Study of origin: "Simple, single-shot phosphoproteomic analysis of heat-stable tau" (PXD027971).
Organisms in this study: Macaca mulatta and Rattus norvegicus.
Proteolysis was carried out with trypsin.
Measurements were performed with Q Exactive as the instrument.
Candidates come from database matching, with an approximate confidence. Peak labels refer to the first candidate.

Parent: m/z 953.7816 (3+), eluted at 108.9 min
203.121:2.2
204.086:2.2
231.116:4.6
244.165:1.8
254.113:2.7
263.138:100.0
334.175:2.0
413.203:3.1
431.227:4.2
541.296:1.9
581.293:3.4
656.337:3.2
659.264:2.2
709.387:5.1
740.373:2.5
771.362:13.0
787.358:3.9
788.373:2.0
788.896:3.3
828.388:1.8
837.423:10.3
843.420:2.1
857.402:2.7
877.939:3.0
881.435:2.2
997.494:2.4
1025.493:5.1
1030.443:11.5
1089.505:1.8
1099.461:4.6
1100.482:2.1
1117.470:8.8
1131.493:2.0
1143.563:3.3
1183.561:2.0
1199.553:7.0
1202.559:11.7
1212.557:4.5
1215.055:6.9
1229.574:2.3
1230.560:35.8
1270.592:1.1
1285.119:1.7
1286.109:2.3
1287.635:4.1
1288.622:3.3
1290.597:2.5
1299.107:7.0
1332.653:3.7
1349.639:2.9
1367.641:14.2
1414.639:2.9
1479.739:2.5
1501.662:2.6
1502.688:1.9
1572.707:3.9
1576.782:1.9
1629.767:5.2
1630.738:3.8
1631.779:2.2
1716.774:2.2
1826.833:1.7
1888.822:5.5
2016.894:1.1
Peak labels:
- 263.138: y2 +PF
- 334.175: y3 +A
- 431.227: y4 +P
- 843.420: y8
- 1143.563: y11 +GDK
- 1287.635: y13 +GS
- 656.337: b6
- 771.362: b7 +N(deam)
- 828.388: b8 +G
- 1030.443: b10 +SD
- 1117.470: b11 +S
- 1230.560: b12 +L
- 1414.639: b14 +PS
- 1501.662: b15 +S
- 1572.707: b16 +A
- 1716.774: b18 +GS
- 1888.822: b20 +GD
- 2016.894: b21 +K
- 1215.055: b25++
- 1299.107: b27++ +PA
- 1270.592: y13-NH3
- 1099.461: b11-H2O
- 1212.557: b12-H2O
- 1290.597: b27-NH3++
- 1202.559: a12
- 413.203: internal-DSLP
- 581.293: internal-PLSDPA
Possible identities:
1. VVGDREN(deam)GSDSLPSSAGSGDKPLSDPAPF [98%]
Calculated monoisotopic mass: 2858.3206 Da | Mass error: +0.8 ppm | Bond coverage: 15 of 28 | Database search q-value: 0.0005 | From protein: TPD52 like 2 (TPD52L2, A0A1D5QXB8) | Residues: 327-355 | Taxon: Macaca mulatta